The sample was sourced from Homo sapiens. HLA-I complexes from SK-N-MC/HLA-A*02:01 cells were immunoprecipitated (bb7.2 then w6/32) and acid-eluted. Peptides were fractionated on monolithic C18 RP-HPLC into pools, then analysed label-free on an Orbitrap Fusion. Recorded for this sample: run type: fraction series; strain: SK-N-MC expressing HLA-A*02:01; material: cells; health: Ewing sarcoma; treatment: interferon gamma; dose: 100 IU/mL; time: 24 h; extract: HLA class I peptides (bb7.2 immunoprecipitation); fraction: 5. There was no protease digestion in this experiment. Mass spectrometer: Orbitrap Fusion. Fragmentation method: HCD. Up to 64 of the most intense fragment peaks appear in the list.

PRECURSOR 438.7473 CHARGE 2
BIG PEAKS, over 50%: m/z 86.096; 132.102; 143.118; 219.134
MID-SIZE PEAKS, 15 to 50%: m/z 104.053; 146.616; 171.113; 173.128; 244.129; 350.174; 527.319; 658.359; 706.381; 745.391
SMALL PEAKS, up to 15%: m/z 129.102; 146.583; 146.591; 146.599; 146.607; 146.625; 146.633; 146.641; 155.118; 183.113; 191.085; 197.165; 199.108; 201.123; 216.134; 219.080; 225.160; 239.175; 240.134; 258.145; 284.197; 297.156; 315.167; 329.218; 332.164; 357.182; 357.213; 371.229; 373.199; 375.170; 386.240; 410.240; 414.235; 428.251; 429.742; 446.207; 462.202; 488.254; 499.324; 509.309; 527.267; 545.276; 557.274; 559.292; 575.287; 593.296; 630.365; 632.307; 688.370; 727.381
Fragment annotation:
  132.102 y1 +L
  219.134 y2 +S
  350.174 y3 +M
  593.296 y6 +SGV
  706.381 y7 +I
  171.113 b2 +AV
  284.197 b3 +I
  371.229 b4 +S
  428.251 b5 +G
  527.319 b6 +V
  658.359 b7 +M
  745.391 b8 +S
  201.123 y2-H2O
  332.164 y3-H2O
  488.254 y5-H2O
  575.287 y6-H2O
  688.370 y7-H2O
  410.240 b5-H2O
  509.309 b6-H2O
  727.381 b8-H2O
  143.118 a2
  499.324 a6
  630.365 a7
  429.742 p-H2O²⁺
  191.085 int(MS-CO)
  219.080 int(MS)
  240.134 int(ISG-H2O)
  244.129 int(SGV)
  258.145 int(ISG)
  357.213 int(VISG)
  375.170 int(SGVM)
  86.096 imm. L/I
  104.053 imm. M
Sequence: AVISGVMSL - 0.99
Intensity explained: 76%
Backbone bonds with an ion: 7 of 8
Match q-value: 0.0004
Source protein: Apolipoprotein L6 (APOL6, Q9BWW8)
Protein positions: 85-93
Residues whose order the peaks leave open: A1-V2